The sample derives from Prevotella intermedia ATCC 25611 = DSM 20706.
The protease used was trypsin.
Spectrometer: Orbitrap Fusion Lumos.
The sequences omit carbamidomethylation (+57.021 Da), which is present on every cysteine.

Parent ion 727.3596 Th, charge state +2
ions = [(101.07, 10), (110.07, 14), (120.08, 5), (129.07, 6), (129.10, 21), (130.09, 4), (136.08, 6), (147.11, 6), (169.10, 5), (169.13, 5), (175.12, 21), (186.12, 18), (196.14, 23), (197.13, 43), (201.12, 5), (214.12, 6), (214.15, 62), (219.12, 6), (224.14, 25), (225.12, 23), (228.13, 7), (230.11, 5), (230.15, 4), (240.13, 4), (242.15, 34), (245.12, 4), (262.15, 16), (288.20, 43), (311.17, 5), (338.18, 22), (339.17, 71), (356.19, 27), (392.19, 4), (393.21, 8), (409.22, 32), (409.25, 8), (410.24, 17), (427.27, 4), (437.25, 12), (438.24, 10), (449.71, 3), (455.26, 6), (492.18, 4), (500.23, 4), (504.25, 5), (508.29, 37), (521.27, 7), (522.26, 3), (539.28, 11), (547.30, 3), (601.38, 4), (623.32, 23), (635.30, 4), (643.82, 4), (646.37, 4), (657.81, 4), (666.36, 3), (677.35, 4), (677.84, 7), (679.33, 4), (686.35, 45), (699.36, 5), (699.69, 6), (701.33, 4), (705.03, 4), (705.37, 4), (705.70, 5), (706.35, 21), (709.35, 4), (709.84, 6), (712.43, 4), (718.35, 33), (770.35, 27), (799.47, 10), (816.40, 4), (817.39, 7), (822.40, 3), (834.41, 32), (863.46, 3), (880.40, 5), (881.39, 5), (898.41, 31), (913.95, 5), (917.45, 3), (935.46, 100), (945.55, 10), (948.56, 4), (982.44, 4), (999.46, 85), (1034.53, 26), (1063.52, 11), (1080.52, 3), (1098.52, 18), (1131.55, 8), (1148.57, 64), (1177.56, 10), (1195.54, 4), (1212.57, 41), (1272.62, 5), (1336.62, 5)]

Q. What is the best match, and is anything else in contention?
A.
1. QLNVTQM[Oxidation]DVFSR | high

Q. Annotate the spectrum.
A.
ion	m/z
y1+ +R	175.12
y2+ +S	262.15
y3+ +F	409.22
y4+ +V	508.29
y5+ +D	623.32
y6+ +M[Oxidation]	770.35
y7+ +Q	898.41
y7++	449.71
y8+ +T	999.46
y8++	500.23
y9+ +V	1098.52
y10+ +N	1212.57
b2+ +QL	242.15
b3+ +N	356.19
b4+ +V	455.26
y2-NH3+	245.12
y3-NH3+	392.19
y6-CH4SO+	706.35
y7-CH4SO+	834.41
y7-H2O+	880.40
y7-NH3+	881.39
y8-CH4SO+	935.46
y9-CH4SO+	1034.53
y9-H2O+	1080.52
y10-CH4SO+	1148.57
y10-NH3+	1195.54
b2-H2O+	224.14
b2-NH3+	225.12
b3-H2O+	338.18
b3-NH3+	339.17
b4-H2O+	437.25
b4-NH3+	438.24
b5-NH3+	539.28
b6-H2O+	666.36
a1+	101.07
a2+	214.15
a4+	427.27
prec-H2O++	718.35
internal NV-CO	186.12
internal VT	201.12
internal NV	214.12
internal LN	228.13
internal TQ	230.11
internal TQM[Oxidation]D	492.18
immonium F	120.08
Likely interfering peptide: RGYGIVSGGTDNHSM[Oxidation]LLDLR, charge 3, m/z 726.36; its peaks: y2+ 288.20, b5+ 547.30, b6+ 646.37, y7+ 863.46, b11+ 1063.52, b12+ 1177.56